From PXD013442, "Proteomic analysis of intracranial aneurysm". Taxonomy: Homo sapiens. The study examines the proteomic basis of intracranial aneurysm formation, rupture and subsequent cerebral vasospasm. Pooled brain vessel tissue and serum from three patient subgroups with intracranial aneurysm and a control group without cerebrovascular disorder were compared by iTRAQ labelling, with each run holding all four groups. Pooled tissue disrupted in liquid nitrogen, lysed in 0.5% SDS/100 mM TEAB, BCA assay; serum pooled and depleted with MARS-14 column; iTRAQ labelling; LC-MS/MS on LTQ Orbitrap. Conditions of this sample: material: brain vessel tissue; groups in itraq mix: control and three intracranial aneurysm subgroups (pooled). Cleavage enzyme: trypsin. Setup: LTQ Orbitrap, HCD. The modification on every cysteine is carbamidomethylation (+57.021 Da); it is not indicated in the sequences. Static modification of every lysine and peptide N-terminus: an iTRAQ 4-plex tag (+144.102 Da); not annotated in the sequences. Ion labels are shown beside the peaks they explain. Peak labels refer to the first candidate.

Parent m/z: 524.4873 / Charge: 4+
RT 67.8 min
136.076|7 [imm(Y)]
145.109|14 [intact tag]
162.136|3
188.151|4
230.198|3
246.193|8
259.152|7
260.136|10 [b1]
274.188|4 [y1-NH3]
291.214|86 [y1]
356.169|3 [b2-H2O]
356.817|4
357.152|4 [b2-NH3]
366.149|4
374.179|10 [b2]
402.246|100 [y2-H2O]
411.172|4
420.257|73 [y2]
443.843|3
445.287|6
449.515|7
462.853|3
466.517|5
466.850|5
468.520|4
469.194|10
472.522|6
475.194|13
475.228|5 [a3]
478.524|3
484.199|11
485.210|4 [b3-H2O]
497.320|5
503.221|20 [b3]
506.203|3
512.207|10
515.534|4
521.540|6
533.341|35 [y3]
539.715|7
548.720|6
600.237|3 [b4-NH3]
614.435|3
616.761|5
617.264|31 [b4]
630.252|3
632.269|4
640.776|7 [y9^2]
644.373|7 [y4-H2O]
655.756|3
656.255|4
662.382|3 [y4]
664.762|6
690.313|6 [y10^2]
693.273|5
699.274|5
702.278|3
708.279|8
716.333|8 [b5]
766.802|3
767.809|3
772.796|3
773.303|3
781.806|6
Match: DNENVVNEYSSELEK with a calcium ion in place of two protons (+37.947 Da) (unlocalised) (90%)
Species: Homo sapiens; Precursor neutral mass: 2093.920 Da